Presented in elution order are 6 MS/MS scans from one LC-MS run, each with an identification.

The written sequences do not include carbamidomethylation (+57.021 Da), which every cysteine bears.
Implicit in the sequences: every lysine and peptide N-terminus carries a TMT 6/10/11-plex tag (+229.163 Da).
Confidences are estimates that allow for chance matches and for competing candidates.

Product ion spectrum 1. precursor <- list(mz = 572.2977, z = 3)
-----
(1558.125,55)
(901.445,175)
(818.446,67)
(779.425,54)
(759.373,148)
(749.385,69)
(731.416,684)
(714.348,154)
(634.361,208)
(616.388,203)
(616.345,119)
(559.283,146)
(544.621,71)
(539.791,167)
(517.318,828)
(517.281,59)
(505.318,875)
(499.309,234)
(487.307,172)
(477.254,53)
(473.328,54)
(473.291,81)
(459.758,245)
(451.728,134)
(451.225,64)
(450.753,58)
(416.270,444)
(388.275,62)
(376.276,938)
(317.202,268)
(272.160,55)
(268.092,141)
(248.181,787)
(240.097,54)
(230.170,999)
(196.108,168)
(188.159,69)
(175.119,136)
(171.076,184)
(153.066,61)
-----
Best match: SVTVDSM[Oxidation]DEEK isolated at M+1
Confidence: 90%
Precursor neutral mass: 1713.871 Da (M+1 peak) | Order not fixed by the main ion series: none
Peak annotations: 376.276 -> y1; 505.318 -> y2; 634.361 -> y3; 749.385 -> y4; 317.202 -> b1; 416.270 -> b2; 517.318 -> b3; 616.388 -> b4; 731.416 -> b5; 818.446 -> b6; 487.307 -> y2-H2O; 616.345 -> y3-H2O; 499.309 -> b3-H2O; 388.275 -> a2; 230.170 -> whole tag

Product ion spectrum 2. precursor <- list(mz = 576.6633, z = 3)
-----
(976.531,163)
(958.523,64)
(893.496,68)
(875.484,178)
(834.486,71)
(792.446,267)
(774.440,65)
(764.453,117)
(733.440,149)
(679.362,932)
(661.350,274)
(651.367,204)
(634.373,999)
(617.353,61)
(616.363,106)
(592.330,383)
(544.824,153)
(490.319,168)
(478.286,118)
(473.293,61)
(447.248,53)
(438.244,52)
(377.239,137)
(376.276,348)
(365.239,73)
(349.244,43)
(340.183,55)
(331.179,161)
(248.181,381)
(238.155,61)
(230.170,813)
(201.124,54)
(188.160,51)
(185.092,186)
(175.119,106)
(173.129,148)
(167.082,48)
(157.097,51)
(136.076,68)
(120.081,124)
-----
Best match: FTNSLTTVGSNK isolated at M+1
Confidence: 99%
Precursor neutral mass: 1726.968 Da (M+1 peak) | Order not fixed by the main ion series: G9-S10
Peak annotations: 376.276 -> y1; 490.319 -> y2; 634.373 -> y4; 733.440 -> y5; 834.486 -> y6; 377.239 -> b1; 478.286 -> b2; 592.330 -> b3; 679.362 -> b4; 792.446 -> b5; 893.496 -> b6; 473.293 -> y2-NH3; 616.363 -> y4-H2O; 661.350 -> b4-H2O; 774.440 -> b5-H2O; 875.484 -> b6-H2O; 976.531 -> b7-H2O; 349.244 -> a1; 651.367 -> a4; 764.453 -> a5; 157.097 -> int VG; 173.129 -> int SL-CO; 201.124 -> int SL; 120.081 -> immonium F; 230.170 -> whole tag

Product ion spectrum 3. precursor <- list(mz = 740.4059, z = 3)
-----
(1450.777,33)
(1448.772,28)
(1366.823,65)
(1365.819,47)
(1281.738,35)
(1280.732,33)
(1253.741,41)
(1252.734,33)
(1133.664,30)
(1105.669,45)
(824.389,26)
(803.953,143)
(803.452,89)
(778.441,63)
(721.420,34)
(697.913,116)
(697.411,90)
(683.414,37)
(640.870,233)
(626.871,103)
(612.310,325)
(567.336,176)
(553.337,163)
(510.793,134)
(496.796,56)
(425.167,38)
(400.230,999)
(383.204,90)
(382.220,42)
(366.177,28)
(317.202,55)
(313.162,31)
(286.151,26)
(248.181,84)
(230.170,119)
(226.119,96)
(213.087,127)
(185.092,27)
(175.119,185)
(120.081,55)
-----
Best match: SPRPAGPQLFLPDPDPQR isolated at M+2
Confidence: 90%
Precursor neutral mass: 2218.196 Da (M+2 peak) | Order not fixed by the main ion series: P2-Q8, P12-D13, P14-D15, P16-Q17
Peak annotations: 175.119 -> y1; 400.230 -> y3; 612.310 -> y5; 824.389 -> y7; 317.202 -> b1; 510.793 -> b8^2; 1133.664 -> b9; 567.336 -> b9^2; 1280.732 -> b10; 640.870 -> b10^2; 697.411 -> b11^2; 803.452 -> b13^2; 286.151 -> y2-NH3; 382.220 -> y3-H2O; 383.204 -> y3-NH3; 721.420 -> b5-NH3; 778.441 -> b6-NH3; 1105.669 -> a9; 1252.734 -> a10; 185.092 -> int PD-CO; 213.087 -> int PD; 226.119 -> int PQ; 425.167 -> int PDPD; 120.081 -> immonium F; 230.170 -> whole tag; 697.913 -> b11^2 isotope; 803.953 -> b13^2 isotope; 1253.741 -> a10 isotope; 1281.738 -> b10 isotope

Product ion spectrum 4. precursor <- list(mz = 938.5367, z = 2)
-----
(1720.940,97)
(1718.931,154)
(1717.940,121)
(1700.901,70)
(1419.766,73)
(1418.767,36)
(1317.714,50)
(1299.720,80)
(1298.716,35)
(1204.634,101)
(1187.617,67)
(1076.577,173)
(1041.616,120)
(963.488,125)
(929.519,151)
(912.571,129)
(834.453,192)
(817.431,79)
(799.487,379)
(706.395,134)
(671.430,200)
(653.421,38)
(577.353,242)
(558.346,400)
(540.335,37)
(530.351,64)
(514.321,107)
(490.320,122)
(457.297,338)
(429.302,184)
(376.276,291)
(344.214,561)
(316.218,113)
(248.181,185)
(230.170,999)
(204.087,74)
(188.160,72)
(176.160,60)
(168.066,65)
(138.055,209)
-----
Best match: NLTLQLEQESNK isolated at M+1
Confidence: 99%
Precursor neutral mass: 1875.059 Da (M+1 peak) | Order not fixed by the main ion series: none
Peak annotations: 376.276 -> y1; 490.320 -> y2; 577.353 -> y3; 706.395 -> y4; 834.453 -> y5; 963.488 -> y6; 1076.577 -> y7; 1204.634 -> y8; 1317.714 -> y9; 1418.767 -> y10; 344.214 -> b1; 457.297 -> b2; 558.346 -> b3; 671.430 -> b4; 799.487 -> b5; 912.571 -> b6; 1041.616 -> b7; 1298.716 -> b9; 817.431 -> y5-NH3; 1187.617 -> y8-NH3; 1299.720 -> y9-H2O; 540.335 -> b3-H2O; 653.421 -> b4-H2O; 316.218 -> a1; 429.302 -> a2; 530.351 -> a3; 929.519 -> precursor-NH3^2; 230.170 -> whole tag; 1419.766 -> y10 isotope

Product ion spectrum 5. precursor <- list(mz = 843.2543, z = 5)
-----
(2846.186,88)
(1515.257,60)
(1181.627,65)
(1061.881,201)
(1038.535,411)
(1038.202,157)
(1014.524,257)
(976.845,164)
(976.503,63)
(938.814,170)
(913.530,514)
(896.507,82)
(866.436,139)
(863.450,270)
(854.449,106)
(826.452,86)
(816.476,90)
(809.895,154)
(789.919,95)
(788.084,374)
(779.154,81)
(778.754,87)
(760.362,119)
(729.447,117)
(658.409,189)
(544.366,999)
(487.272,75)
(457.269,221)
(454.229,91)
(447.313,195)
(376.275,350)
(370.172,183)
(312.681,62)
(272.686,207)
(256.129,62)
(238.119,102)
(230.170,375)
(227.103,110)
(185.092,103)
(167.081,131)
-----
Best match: ECYQSHRDTIVLLCKPEPELNAAIPSANPAK isolated at M+3
Confidence: 85%
Alternatives: ECYQSHRDTIVLLCKPEPELN[Deamidated]AAIPSANPAK isolated at M+2 (confidence 15%)
Precursor neutral mass: 4211.235 Da (M+3 peak) | Order not fixed by the main ion series: E1-I10, L13-K15, P16-E17, P18-E19
Peak annotations (first sequence): 376.275 -> y1; 447.313 -> y2; 544.366 -> y3; 272.686 -> y3^2; 658.409 -> y4; 729.447 -> y5; 816.476 -> y6; 913.530 -> y7; 457.269 -> y7^2; 760.362 -> b10^2; 809.895 -> b11^2; 866.436 -> b12^2; 1181.627 -> b15^2; 788.084 -> b15^3; 863.450 -> b17^3; 938.814 -> b19^3; 976.503 -> b20^3; 1014.524 -> b21^3; 1038.202 -> b22^3; 1061.881 -> b23^3; 896.507 -> y7-NH3; 167.081 -> int PS-H2O; 185.092 -> int PS; 227.103 -> int PE; 238.119 -> int PSA-H2O; 256.129 -> int PSA; 370.172 -> int PSAN; 454.229 -> int PELN; 230.170 -> whole tag; 976.845 -> b20^3 isotope; 1038.535 -> b22^3 isotope

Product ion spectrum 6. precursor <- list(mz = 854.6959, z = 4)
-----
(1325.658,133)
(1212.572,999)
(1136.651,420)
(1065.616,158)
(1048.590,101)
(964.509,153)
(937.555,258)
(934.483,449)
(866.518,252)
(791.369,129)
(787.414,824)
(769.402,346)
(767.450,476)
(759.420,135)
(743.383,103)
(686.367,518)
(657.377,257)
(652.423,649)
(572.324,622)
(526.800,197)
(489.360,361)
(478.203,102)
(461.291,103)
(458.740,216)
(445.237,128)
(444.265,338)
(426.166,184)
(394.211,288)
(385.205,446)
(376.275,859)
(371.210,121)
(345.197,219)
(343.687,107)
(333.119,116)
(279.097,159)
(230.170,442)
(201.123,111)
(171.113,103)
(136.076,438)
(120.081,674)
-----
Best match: DVQNTFYDIVAELGAM[Oxidation]EHAQAVDYIK isolated at M+1
Confidence: 90%
Precursor neutral mass: 3414.754 Da (M+1 peak) | Order not fixed by the main ion series: Y7-D8, V10-H18
Peak annotations: 376.275 -> y1; 489.360 -> y2; 652.423 -> y3; 767.450 -> y4; 866.518 -> y5; 937.555 -> y6; 1065.616 -> y7; 1136.651 -> y8; 345.197 -> b1; 444.265 -> b2; 572.324 -> b3; 686.367 -> b4; 787.414 -> b5; 934.483 -> b6; 1212.572 -> b8; 1325.658 -> b9; 1048.590 -> y7-NH3; 769.402 -> b5-H2O; 759.420 -> a5; 171.113 -> int VA; 279.097 -> int YD; 426.166 -> int FYD; 120.081 -> immonium F; 136.076 -> immonium Y; 230.170 -> whole tag

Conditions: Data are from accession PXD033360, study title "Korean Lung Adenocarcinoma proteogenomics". The biological material was derived from Homo sapiens. Proteogenomic study of lung adenocarcinoma in never-smokers lacking EGFR and ALK alterations, integrating genome, transcriptome and TMT-based proteome and phosphoproteome of tumors and adjacent normal tissue. Tumors were classified into proliferation, immune, angiogenesis and metabolism subgroups with distinct outcomes. Each run is one high-pH fraction of a TMT 10-plex set mixing several patients' samples. Conditions of this sample: material: lung tissue; clinical group: never-smoker lung adenocarcinoma without EGFR or ALK alteration; extract: tryptic peptides, high-pH reversed-phase fraction, global proteome; fraction: 20. The protein sample was treated with trypsin for digestion. Peptides were fragmented with HCD and the spectra were recorded on Q Exactive.